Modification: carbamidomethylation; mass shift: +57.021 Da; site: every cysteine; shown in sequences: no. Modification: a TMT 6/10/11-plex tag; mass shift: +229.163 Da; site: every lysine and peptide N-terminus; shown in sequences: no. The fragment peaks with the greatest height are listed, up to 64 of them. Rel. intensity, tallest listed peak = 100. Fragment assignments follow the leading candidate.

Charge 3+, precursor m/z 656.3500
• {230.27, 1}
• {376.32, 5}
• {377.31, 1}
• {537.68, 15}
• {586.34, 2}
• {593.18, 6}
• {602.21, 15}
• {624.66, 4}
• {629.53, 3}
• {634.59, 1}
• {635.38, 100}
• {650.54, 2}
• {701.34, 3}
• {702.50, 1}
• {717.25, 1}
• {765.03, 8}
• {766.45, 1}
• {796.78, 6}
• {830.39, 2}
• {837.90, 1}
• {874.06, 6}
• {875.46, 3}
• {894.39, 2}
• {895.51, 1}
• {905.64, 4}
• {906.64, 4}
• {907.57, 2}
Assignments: 376.32 (y1 +K) | 537.68 (y5 2+) | 602.21 (y6 2+ +E) | 765.03 (b5) | 894.39 (b6 +E) | 796.78 (b10 2+) | 377.31 (y1 iso1) | 895.51 (b6 iso1)
ID: AM[Oxidation]SDDEPKQDK (prob. 0.98)
Mods: oxidation on M2 | Formula: C74[13C]12H142N17[15N]3O29S | Precursor error: -0.2 ppm | Intensity explained: 26% | Backbone bonds with an ion: 3 of 10 | Organism: Escherichia coli | Order not shown by the fragments: A1-D5, P7-D10

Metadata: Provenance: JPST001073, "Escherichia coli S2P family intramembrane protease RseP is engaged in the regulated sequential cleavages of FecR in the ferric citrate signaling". The sample was taken from Escherichia coli. Recorded for this sample: strain: K-12 ΔrseA ΔrseP (KK377); material: cells; extract: membrane fraction; medium: L broth with 0.4% glucose, 1 mM IPTG, 1 mM cAMP; time: mid-log phase; method: TMT 6-plex, SPS-MS3, Orbitrap Fusion Lumos, CID ion trap MS2; tmt channels: RseP wild type and RseP(E23Q) mutant, 3 replicates each. The digesting enzyme was trypsin. Fragment m/z values are accurate only to about 0.5.